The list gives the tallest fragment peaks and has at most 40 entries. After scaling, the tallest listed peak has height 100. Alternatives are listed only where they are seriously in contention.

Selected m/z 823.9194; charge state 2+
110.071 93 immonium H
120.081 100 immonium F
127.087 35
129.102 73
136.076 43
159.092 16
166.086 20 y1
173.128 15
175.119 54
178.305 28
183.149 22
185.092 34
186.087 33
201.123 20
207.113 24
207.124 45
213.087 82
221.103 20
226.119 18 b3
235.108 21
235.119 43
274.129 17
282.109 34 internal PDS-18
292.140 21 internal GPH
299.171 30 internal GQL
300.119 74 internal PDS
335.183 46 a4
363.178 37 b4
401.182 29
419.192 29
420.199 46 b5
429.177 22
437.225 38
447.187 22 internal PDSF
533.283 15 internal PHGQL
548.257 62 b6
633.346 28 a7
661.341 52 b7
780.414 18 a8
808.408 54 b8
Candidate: AGPHGQLFKPDSFVF
Reliability: very high
PTMs: none | Elemental formula: C79H111N19O20 | Monoisotopic mass: 1645.8253 Da | Share of listed intensity explained: 51% | Backbone bonds with an ion: 7 of 14 | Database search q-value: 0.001 | Cleavage: one end was not made by the enzyme

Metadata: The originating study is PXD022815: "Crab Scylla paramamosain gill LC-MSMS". Taxon: Scylla paramamosain. Proteolytic enzyme: trypsin. The instrument was Orbitrap Fusion Lumos, and the fragmentation method was HCD.